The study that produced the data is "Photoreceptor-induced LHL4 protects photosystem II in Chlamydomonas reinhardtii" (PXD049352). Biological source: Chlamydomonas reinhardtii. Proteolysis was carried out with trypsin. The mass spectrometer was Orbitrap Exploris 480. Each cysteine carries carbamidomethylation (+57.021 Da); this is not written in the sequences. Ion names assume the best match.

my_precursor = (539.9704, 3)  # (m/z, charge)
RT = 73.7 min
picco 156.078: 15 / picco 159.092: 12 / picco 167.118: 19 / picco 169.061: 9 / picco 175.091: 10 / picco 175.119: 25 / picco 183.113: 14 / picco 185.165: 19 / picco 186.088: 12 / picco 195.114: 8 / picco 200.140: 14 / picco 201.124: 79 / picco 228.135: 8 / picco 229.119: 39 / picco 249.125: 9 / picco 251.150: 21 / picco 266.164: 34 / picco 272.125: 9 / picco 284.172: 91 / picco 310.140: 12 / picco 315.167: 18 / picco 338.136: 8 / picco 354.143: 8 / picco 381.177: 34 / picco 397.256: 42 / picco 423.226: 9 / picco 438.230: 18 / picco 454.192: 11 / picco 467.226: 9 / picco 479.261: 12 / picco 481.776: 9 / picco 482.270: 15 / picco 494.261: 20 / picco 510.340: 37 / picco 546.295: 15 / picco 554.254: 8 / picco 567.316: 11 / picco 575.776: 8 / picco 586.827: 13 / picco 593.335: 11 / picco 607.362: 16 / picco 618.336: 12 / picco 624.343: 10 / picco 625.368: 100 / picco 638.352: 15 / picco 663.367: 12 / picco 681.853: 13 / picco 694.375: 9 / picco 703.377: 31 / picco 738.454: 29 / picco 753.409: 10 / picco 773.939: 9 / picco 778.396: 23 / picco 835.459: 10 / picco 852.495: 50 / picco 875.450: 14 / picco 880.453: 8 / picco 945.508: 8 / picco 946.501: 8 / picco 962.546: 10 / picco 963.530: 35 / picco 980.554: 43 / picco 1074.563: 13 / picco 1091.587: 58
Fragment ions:
284.172	y2 +HK
397.256	y3 +L
510.340	y4 +I
625.368	y5 +D
738.454	y6 +I
852.495	y7 +N
980.554	y8 +Q
1091.587	y9 +E[Dehydrated]
546.295	y9²⁺
773.939	y13²⁺
200.140	b2 +AK
315.167	b3 +D
638.352	b6 +LVE[Dehydrated]
880.453	b8 +QN
266.164	y2-H2O
607.362	y5-H2O
962.546	y8-H2O
963.530	y8-NH3
481.776	y8-H2O²⁺
482.270	y8-NH3²⁺
1074.563	y9-NH3
586.827	y10-H2O²⁺
183.113	b2-NH3
201.124	internal DL-CO
228.135	internal NI
229.119	internal DL
251.150	internal LH
354.143	internal E[Dehydrated]QN
467.226	internal E[Dehydrated]QNI
479.261	internal DILH
ID: AKDLVE[Dehydrated]QNIDILHK, fairly high, 90%
Modifications: dehydration on E6; Mass error: +0.5 ppm; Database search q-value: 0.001; From protein: AAA+ ATPase domain-containing protein (CHLRE_12g485800v5, A8IL08); Position in protein: 671-684; Taxon: Chlamydomonas reinhardtii; Observed mass: 1616.889 Da; Residues whose order the peaks leave open: L4-V5, H13-K14